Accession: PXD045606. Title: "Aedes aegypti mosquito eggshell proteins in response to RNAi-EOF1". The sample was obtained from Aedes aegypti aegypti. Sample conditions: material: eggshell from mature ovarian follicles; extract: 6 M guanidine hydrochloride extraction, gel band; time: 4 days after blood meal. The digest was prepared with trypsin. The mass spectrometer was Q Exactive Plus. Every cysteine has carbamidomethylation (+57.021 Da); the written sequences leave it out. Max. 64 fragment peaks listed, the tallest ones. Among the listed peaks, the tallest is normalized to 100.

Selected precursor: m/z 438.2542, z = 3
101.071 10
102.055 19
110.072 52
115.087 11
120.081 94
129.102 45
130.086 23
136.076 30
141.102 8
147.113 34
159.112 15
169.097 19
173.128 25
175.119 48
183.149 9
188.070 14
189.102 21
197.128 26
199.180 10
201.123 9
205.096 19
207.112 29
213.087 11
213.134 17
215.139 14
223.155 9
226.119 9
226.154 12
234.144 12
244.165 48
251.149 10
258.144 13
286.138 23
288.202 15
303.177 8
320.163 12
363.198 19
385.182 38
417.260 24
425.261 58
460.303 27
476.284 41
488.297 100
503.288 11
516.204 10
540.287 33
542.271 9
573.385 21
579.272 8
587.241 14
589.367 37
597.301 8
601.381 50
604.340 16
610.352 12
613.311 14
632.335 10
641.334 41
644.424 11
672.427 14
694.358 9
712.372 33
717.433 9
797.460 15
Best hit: RLFAIATDHLR
ID confidence: 99%
Elemental formula: C59H97N19O15 | Precursor mass error: -0.3 ppm | Cleavages seen: 8 of 10 | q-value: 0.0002 | Neutral mass: 1311.741 Da | Order taken from the database: R1-F3
Peak identities:
- immonium H, 110.072
- immonium F, 120.081
- y(1), 175.119
- y(3)^2, 213.134
- y(2), 288.202
- b(3), 417.260
- y(3), 425.261
- a(4), 460.303
- b(4), 488.297
- y(4), 540.287
- a(5), 573.385
- b(5), 601.381
- y(5), 641.334
- y(6)-H2O, 694.358
- y(6), 712.372